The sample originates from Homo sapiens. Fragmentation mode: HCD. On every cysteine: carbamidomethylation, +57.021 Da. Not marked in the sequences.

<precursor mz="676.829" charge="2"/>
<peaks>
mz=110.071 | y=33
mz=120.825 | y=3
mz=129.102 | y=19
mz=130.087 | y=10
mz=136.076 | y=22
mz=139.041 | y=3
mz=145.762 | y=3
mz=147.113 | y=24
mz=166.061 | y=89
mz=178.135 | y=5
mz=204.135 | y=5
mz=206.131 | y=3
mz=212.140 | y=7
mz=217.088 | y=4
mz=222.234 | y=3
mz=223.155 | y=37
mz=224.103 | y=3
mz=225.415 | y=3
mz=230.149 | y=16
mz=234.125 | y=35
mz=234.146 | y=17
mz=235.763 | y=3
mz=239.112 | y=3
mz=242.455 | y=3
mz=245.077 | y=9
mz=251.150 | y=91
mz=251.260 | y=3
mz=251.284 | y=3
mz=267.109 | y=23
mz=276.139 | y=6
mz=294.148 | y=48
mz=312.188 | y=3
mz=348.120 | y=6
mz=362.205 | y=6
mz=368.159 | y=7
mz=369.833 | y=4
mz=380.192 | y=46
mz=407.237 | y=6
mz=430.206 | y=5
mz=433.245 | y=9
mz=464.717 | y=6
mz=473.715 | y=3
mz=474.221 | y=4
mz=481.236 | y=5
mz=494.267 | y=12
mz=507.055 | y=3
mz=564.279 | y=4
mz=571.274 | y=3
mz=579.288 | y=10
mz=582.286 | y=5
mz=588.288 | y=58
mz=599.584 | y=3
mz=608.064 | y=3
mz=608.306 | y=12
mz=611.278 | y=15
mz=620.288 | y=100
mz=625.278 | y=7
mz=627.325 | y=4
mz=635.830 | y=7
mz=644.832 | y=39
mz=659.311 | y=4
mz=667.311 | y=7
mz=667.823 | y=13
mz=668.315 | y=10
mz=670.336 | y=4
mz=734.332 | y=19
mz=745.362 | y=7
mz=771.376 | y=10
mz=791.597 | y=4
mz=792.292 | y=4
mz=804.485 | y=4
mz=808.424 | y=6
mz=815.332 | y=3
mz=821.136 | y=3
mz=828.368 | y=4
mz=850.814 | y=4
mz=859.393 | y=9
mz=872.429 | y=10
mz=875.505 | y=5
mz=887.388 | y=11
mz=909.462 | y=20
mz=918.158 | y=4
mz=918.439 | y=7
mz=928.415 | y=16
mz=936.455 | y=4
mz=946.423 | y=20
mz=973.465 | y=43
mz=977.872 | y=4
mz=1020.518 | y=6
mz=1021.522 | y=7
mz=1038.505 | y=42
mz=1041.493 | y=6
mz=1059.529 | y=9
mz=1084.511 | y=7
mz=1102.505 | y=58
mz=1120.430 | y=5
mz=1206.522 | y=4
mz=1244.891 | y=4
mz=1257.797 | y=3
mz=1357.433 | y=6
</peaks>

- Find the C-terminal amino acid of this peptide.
  Lysine, written K.

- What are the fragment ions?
  147.11 → y1+
294.15 → y2+
407.24 → y3+
494.27 → y4+
608.31 → y5+
771.38 → y6+
872.43 → y7+
973.47 → y8+
1102.51 → y9+
620.29 → y10++
251.15 → b2+
380.19 → b3+
481.24 → b4+
582.29 → b5+
745.36 → b6+
859.39 → b7+
430.21 → b7++
946.42 → b8+
473.72 → b8++
129.10 → y1-H2O+
130.09 → y1-NH3+
230.15 → y2-CH4SO+
276.14 → y2-H2O+
808.42 → y7-CH4SO+
909.46 → y8-CH4SO+
1038.51 → y9-CH4SO+
1084.51 → y9-H2O+
588.29 → y10-CH4SO++
611.28 → y10-H2O++
564.28 → b5-H2O+
928.42 → b8-H2O+
464.72 → b8-H2O++
1041.49 → b9-H2O+
223.16 → a2+
644.83 → prec-CH4SO++
667.82 → prec-H2O++
668.32 → prec-NH3++
239.11 → int. HE-CO
267.11 → int. HE
110.07 → imm(H)
136.08 → imm(Y)
474.22 → b8++ M+1

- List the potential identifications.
  IHETTYNSIM[Oxidation]K
Probability: 0.99

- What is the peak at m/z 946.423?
  Assignment for m/z 946.423: b8+, i.e. the first 8 residues (IHETTYNS), charge 1+.